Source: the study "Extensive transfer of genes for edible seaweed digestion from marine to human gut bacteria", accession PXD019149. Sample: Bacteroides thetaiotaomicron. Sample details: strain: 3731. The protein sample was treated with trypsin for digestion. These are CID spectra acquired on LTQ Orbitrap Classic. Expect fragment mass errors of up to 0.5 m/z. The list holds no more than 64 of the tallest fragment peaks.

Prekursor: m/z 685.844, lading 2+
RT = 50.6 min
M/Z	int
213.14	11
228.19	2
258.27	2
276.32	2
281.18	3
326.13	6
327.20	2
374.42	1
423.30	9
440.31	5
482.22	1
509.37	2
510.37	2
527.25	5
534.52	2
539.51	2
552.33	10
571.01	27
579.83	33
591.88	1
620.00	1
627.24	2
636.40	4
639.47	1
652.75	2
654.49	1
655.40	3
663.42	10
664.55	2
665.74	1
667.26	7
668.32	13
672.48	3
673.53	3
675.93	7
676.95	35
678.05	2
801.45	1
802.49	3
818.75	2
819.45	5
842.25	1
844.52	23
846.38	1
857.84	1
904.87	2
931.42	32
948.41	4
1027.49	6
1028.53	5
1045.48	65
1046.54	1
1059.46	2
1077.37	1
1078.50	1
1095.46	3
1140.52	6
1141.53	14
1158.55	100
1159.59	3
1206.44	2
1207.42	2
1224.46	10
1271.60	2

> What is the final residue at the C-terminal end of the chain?
Lysine [K].

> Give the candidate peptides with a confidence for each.
VIINSYEEFEK, probability 99%

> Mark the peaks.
{"b2": 213.14, "b3": 326.13, "b4-NH3 or y3": 423.30, "b4": 440.31, "b5": 527.25, "y4": 552.33, "y9-H2O^2": 571.01, "y9^2": 579.83, "y10^2": 636.40, "y5-H2O": 663.42, "y5-H2O M+1": 664.55, "b6-H2O": 672.48, "p-H2O^2": 676.95, "b7-NH3": 802.49, "b7": 819.45, "y6": 844.52, "y7": 931.42, "b8": 948.41, "y8-H2O": 1027.49, "y8": 1045.48, "y8 M+1": 1046.54, "b9": 1095.46, "y9-H2O": 1140.52, "y9-NH3": 1141.53, "y9": 1158.55, "y9 M+1": 1159.59, "b10-H2O": 1206.44, "b10-H2O M+1": 1207.42, "b10": 1224.46, "y10": 1271.60}